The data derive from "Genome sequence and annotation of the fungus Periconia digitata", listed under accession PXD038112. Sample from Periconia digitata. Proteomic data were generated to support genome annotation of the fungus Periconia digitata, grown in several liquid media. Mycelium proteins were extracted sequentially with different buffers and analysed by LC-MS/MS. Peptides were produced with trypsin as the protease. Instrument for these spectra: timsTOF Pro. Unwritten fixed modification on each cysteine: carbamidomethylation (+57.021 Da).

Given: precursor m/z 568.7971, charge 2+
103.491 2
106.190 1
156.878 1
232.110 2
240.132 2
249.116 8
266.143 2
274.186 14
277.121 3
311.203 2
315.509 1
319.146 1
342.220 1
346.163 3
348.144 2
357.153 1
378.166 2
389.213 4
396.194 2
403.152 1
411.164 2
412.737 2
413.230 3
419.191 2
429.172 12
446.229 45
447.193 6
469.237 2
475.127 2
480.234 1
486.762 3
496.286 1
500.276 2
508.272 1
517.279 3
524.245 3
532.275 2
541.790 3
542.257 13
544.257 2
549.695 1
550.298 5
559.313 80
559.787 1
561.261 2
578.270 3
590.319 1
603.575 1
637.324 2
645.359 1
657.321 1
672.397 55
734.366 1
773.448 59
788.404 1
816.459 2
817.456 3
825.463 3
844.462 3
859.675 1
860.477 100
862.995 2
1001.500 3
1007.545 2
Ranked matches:
- EFSTLLGDVR 99%
Modifications: none
Precursor error: -6.8 ppm
Matched intensity: 74%
Bond coverage: 8 of 9
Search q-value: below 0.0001
Protein match: Nuclear pore protein (PDIGIT_LOCUS13760, A0A9W4XTZ0)
Taxon: Periconia digitata
Observed mass: 1135.580 Da
What each peak is: y2 274.19, b2 277.12, y3 389.21, y4 446.23, b4-18 447.19, y5 559.31, precursor-18(2+) 559.79, b5 578.27, y6 672.40, y7 773.45, y8 860.48, y9 1007.55